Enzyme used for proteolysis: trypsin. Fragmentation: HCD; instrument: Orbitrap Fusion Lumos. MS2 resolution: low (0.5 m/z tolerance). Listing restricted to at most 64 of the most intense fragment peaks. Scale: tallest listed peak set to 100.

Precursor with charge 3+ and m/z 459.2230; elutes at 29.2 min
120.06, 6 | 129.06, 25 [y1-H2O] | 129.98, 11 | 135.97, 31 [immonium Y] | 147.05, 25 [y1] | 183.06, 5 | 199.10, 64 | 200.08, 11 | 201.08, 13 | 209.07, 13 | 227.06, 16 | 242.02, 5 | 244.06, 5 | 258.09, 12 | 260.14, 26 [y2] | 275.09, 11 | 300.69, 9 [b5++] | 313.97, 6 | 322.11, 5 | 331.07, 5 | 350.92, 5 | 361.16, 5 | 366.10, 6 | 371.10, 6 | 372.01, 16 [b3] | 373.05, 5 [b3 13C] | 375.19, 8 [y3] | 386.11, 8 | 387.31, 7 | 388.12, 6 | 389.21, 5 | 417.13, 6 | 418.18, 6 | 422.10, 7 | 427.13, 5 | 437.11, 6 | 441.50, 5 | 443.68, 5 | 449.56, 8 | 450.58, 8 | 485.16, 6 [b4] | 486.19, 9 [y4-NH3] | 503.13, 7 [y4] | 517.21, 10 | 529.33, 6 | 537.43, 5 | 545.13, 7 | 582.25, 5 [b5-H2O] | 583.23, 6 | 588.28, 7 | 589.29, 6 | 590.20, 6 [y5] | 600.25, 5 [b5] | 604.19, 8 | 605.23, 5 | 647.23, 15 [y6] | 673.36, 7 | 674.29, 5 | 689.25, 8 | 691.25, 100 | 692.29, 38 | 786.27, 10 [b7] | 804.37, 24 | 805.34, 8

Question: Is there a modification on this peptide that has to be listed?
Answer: No reportable modification.

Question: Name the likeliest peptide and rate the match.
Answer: YAHLDEGSQDIK
Estimated probability: 0.99
Close rivals: none

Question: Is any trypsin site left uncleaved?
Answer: It has none.

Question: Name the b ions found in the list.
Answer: b3, b4, b5 and b7.